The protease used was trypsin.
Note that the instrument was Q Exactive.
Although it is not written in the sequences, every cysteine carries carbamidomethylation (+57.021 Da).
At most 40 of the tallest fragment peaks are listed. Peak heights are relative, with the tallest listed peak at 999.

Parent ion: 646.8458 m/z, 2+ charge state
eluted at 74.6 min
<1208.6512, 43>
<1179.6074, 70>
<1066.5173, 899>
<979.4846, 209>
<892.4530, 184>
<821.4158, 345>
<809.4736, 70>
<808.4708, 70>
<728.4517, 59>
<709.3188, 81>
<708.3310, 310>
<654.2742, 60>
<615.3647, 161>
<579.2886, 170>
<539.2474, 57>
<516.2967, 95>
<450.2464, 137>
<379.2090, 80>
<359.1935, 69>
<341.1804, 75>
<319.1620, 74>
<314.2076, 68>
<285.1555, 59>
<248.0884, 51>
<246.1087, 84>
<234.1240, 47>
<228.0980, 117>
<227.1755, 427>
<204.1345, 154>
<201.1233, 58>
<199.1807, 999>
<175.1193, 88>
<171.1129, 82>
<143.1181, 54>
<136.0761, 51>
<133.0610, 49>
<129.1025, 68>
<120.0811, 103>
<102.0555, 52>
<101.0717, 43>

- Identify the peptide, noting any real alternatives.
  LLSSALEEAGFR (0.99)

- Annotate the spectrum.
  102.0555	immonium E
120.0811	immonium F
175.1193	y1
199.1807	a2
201.1233	int LS
227.1755	b2
228.0980	int SSA-H2O
246.1087	int SSA
314.2076	b3
359.1935	int LSSA
379.2090	y3
450.2464	y4
579.2886	y5
708.3310	y6
821.4158	y7
892.4530	y8
979.4846	y9
1066.5173	y10
1179.6074	y11